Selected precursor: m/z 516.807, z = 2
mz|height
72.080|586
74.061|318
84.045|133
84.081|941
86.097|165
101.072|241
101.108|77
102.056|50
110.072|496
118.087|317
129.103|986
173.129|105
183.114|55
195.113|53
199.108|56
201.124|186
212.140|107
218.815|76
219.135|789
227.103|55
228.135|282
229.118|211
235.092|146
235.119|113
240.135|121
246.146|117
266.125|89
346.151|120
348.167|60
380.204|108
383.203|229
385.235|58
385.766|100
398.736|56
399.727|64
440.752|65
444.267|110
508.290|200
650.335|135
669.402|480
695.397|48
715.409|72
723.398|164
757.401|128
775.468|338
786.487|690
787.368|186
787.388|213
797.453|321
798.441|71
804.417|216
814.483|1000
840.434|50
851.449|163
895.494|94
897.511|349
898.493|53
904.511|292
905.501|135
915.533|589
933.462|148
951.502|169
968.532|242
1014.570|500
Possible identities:
- KEIRSTVTV [99%]
Modifications: none | Formula: C44H81N13O15 | Matched intensity: 51% | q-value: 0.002 | Protein: Inositol 1,4,5-trisphosphate-gated calcium channel ITPR2 (ITPR2, Q14571) | Protein positions: 1819-1827 | Protein's organism: Homo sapiens
Annotation: Imm-V (72.080), Imm-T (74.061), Imm-E-H2O (84.045), Imm-K-NH3 (84.081), Imm-L/I (86.097), a1 (101.108), Imm-E (102.056), y1 (118.087), y2-H2O (201.124), y2 (219.135), b2-H2O (240.135), b7-H2O(2+) (398.736), precursor-NH3(2+) (508.290), b6 (715.409), y7 (775.468), a7 (786.487), b7-NH3 (797.453), b7 (814.483), b8-H2O (897.511), b8-NH3 (898.493), y8 (904.511), b8 (915.533)
Probable co-eluting peptide: KM[+15.9949]FQVHQV, 2+, precursor 516.77. Ions: y2 (246.146), y3 (383.203), b5 (650.335), y6 (757.401), b6 (787.388)

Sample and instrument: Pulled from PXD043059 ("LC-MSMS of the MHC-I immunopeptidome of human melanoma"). Species sampled: Homo sapiens. The experiment did not involve protease digestion of the sample. Measured on orbitrap.